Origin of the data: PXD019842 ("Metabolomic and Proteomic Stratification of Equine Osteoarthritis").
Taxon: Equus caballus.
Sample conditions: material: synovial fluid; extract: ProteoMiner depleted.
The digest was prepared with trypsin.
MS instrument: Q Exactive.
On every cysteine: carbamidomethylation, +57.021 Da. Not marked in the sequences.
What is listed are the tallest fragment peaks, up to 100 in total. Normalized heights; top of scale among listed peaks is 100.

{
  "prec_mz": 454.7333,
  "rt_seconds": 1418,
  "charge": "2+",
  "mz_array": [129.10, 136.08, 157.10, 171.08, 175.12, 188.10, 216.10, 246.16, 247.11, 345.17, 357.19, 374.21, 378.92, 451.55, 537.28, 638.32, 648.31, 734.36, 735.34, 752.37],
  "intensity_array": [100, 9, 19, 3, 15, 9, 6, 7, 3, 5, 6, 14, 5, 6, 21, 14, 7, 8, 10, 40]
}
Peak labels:
129.10,a2
136.08,Imm-Y
157.10,b2
175.12,y1
188.10,internal NT-CO
216.10,internal NT
246.16,y2
357.19,y3-NH3
374.21,y3
537.28,y4
638.32,y5
735.34,y6-NH3
752.37,y6
Best candidate: GVNTYQAR
Match confidence: 99%
Other candidates: none
Modified residues: none
Molecular formula: C38H61N13O13
Precursor mass error: +1.0 ppm
Explained intensity: 88%
Source protein: Complement C1r subcomponent (C1R, F6Z5L1)
Position in protein: 395-402
Neutral mass: 907.452 Da